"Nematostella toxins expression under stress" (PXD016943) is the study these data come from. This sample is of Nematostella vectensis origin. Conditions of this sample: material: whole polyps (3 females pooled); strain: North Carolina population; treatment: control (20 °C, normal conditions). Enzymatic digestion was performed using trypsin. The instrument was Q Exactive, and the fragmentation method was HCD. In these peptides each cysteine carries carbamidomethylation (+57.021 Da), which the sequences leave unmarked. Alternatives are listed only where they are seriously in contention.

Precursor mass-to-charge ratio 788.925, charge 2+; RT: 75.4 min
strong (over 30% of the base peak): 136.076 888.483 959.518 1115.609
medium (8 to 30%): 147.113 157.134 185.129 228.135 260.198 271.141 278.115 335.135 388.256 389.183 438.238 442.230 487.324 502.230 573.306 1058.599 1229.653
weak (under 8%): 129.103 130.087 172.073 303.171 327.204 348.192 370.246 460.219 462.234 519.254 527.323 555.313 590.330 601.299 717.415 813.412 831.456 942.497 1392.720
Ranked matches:
1. LAYNGVAGNTEVQIK (99%)
Mods: none | Molecular formula: C69H113N19O23 | Calculated mass: 1575.8257 Da | Bonds covered: 12 of 14 | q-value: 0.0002 | Source protein: Uncharacterized protein (NEMVEDRAFT_v1g243062, A7S5T7) | Protein positions: 58-72 | Taxon: Nematostella vectensis | Measured neutral mass: 1575.835 Da | Order taken from the database: L1-A2, T10-E11
Annotation: 129.103 is y1-H2O, 130.087 is y1-NH3, 136.076 is Y immonium, 147.113 is y1, 157.134 is a2, 172.073 is int NG, 185.129 is b2, 228.135 is int VQ, 260.198 is y2, 271.141 is int NGV, 278.115 is int YN, 335.135 is int YNG, 348.192 is b3, 370.246 is y3-H2O, 388.256 is y3, 462.234 is b4, 487.324 is y4, 502.230 is b5-NH3, 519.254 is b5, 601.299 is b6-NH3, 717.415 is y6, 831.456 is y7, 888.483 is y8, 942.497 is y9-NH3, 959.518 is y9, 1115.609 is y11, 1229.653 is y12, 1392.720 is y13